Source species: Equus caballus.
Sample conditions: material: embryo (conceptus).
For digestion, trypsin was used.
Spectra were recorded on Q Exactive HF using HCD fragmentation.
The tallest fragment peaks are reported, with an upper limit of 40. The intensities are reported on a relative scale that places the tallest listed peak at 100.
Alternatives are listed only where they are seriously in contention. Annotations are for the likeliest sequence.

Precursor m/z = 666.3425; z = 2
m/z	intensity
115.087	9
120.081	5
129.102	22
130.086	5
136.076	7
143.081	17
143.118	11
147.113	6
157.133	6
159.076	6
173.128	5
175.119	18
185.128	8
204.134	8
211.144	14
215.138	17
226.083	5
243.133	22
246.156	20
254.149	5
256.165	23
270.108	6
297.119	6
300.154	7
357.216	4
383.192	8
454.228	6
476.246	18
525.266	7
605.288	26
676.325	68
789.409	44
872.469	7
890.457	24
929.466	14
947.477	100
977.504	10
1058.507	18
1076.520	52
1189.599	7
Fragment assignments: 175.119 (y1), 246.156 (y2), 476.246 (y4), 605.288 (y5), 676.325 (y6), 789.409 (y7), 890.457 (y8), 947.477 (y9), 1076.520 (y10), 1189.599 (y11), 143.081 (b2), 256.165 (b3), 929.466 (y9-18), 1058.507 (y10-18), 525.266 (b6-18), 115.087 (a2), 157.133 (int. AL-28), 159.076 (int. GT), 185.128 (int. AL), 215.138 (int. TL), 243.133 (int. LE), 300.154 (int. LEG)
Likeliest peptide: AALEGTLAETEAR
Confidence: 99%
Modified residues: none; Elemental formula: C55H94N16O22; Precursor error: -1.8 ppm; Cleavages seen: 10 of 12; Protein match: Keratin, type I cytoskeletal 19 (A0A3Q2L5E0); Location: 318-330